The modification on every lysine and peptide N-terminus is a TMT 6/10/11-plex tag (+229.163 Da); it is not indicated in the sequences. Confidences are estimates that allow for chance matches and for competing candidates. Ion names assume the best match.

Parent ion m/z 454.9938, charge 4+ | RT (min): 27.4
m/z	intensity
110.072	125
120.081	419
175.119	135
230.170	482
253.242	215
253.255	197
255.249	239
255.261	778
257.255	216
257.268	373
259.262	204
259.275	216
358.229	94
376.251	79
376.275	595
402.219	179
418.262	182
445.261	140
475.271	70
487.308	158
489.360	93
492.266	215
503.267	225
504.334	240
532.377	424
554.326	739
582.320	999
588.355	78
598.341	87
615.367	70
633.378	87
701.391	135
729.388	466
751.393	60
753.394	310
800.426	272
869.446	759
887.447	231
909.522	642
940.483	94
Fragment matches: y1 +K at 376.275, y2 +Q at 504.334, y3 +E at 633.378, b1 +Q at 358.229, b2 +S at 445.261, b3 +H at 582.320, b4 +F at 729.388, b5 +A at 800.426, y2-NH3 at 487.308, y3-H2O at 615.367, b6-H2O at 869.446, b7-H2O at 940.483, a3 at 554.326, a4 at 701.391, immonium H at 110.072, immonium F at 120.081, tag ion at 230.170
Top candidate: QSHFASAEPEQK (high, 99%)
Modified residues: only the fixed ones | Theoretical neutral mass: 1815.9521 Da | Precursor mass error: -3.3 ppm | Backbone bonds with an ion: 8 of 11 | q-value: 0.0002 | Stretches of unproven order: S6-P9

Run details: The sample material stems from Lathyrus oleraceus subsp. oleraceus. Sample details: material: seed protein isolate. The protease used was trypsin. Measurements were performed with Q Exactive as the instrument.